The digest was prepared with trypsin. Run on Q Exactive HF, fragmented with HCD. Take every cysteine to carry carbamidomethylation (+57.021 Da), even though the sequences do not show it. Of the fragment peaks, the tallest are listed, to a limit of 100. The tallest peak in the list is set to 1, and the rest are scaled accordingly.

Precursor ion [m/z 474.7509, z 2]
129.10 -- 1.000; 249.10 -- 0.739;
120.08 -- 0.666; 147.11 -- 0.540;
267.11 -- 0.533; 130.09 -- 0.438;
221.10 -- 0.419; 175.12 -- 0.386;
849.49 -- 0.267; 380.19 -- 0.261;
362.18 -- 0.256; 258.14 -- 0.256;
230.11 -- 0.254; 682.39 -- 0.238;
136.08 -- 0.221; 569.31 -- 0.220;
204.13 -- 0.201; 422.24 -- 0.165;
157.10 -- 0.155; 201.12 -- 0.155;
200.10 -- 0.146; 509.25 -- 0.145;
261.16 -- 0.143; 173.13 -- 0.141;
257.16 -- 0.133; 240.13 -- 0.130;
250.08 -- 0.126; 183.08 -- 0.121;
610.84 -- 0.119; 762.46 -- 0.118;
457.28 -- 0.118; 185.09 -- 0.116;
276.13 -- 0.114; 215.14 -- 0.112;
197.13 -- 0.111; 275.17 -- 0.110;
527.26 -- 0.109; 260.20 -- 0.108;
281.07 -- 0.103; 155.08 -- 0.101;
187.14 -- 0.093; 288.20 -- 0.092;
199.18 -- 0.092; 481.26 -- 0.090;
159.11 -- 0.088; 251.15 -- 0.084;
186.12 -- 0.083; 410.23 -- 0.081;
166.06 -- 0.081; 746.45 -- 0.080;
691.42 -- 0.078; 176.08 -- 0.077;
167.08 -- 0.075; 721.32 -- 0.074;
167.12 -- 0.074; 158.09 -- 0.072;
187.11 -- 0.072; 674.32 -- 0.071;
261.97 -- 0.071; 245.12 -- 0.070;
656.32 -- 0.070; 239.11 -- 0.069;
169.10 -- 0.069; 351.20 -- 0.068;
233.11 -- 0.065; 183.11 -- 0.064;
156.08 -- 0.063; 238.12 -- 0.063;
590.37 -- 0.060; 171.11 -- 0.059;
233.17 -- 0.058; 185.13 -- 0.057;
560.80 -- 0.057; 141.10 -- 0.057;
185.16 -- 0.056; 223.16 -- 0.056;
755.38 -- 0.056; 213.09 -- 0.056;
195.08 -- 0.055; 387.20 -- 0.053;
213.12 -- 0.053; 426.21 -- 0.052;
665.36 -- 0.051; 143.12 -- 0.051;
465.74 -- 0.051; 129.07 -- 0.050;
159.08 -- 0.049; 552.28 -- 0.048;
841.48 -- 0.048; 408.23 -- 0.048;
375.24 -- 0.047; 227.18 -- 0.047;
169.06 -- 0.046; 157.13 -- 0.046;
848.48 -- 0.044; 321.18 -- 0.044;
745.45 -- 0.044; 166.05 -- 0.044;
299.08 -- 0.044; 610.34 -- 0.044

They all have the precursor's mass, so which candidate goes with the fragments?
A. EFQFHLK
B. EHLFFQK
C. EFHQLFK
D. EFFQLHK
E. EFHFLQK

B, sequence EHLFFQK. Matches (b and y ions) = 3 for A, 10 for B, 2 for C, 2 for D and 4 for E.

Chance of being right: 0.99
Labelled peaks:
147.11,y(1)
275.17,y(2)
422.24,y(3)
569.31,y(4)
682.39,y(5)
410.23,y(6)++
267.11,b(2)
380.19,b(3)
527.26,b(4)
674.32,b(5)
129.10,y(1)-H2O
130.09,y(1)-NH3
257.16,y(2)-H2O
258.14,y(2)-NH3
552.28,y(4)-NH3
665.36,y(5)-NH3
249.10,b(2)-H2O
362.18,b(3)-H2O
509.25,b(4)-H2O
656.32,b(5)-H2O
239.11,a(2)
465.74,p-H2O++
408.23,internal-LFF
120.08,imm F